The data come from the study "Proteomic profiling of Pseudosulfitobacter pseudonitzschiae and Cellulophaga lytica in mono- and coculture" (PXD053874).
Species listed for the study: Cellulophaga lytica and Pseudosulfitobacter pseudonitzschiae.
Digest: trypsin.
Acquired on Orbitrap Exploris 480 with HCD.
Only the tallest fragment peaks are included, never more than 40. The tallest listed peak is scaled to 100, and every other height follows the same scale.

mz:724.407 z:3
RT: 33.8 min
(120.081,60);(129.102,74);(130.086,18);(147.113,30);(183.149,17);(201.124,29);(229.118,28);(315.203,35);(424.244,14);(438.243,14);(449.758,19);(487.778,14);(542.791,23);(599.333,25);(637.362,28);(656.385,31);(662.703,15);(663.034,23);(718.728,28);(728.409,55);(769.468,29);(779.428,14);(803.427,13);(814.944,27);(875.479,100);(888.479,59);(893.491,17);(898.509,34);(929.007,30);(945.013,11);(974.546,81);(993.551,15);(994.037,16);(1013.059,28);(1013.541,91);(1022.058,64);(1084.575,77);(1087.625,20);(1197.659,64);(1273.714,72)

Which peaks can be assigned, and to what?
y(1) = 147.113, y(3) = 315.203, y(6) = 656.385, y(7) = 769.468, y(8) = 898.509, y(8)^2 = 449.758, y(9) = 1013.541, y(10) = 1084.575, y(10)^2 = 542.791, y(11) = 1197.659, y(11)^2 = 599.333, y(14)^2 = 779.428, y(15)^2 = 814.944, y(16)^2 = 888.479, y(17)^2 = 945.013, y(18)^2 = 993.551, y(18)^3 = 662.703, y(19)^2 = 1022.058, b(7) = 728.409, b(8) = 875.479, b(8)^2 = 438.243, b(9) = 974.546, b(9)^2 = 487.778, b(10) = 1087.625, b(16)^2 = 893.491, b(17)^2 = 929.007, b(19)^2 = 1013.059, y(1)-H2O = 129.102, y(1)-NH3 = 130.086, y(2)-NH3 = 201.124, p-NH3^3 = 718.728, F immonium = 120.081, y(18)^3+i = 663.034

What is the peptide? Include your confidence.
KGPIFANFVLADEINRAPAK - high